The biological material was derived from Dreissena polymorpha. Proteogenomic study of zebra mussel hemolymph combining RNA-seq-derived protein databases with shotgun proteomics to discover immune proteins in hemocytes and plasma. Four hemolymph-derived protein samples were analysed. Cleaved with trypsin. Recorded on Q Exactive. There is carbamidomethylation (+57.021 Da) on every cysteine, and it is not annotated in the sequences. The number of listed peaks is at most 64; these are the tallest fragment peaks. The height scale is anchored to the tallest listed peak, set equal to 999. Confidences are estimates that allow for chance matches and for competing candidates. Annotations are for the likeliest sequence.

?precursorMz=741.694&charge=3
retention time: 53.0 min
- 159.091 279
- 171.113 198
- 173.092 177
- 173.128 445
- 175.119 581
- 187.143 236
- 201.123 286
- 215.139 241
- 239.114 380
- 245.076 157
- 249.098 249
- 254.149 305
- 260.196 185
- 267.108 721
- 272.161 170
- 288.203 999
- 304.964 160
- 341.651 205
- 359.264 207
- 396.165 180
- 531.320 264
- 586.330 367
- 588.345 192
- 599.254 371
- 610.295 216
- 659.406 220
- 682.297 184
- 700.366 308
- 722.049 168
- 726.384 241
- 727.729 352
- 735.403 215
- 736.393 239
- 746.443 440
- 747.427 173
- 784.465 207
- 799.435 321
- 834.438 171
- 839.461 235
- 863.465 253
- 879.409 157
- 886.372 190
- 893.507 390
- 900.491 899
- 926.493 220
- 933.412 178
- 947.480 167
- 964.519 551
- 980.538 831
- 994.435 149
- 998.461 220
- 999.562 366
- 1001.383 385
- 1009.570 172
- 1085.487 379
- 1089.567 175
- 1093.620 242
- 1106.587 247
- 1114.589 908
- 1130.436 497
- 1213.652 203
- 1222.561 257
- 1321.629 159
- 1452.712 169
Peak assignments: 239.114 a2+ | 249.098 b2-H2O+ | 260.196 y2+ | 267.108 b2+ | 341.651 b6-H2O++ | 359.264 y3+ | 396.165 b3-H2O+ | 599.254 b5+ | 659.406 y6+ | 682.297 b6-H2O+ | 746.443 y7+ | 886.372 b8+ | 893.507 y8+ | 980.538 y9+ | 1001.383 b9+ | 1093.620 y10+ | 1130.436 b10+ | 1452.712 y13+
Candidate: HEFNATADDELSFSKGDVLK - firm, 99%
PTMs: none
Elemental formula: C97H147N25O35
Calculated monoisotopic mass: 2222.0491 Da
Bonds covered: 12 of 19
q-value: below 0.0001
Protein: Growth factor receptor-bound protein 2 (DPMN_030915, A0A9D4RHJ1)
Taxon: Dreissena polymorpha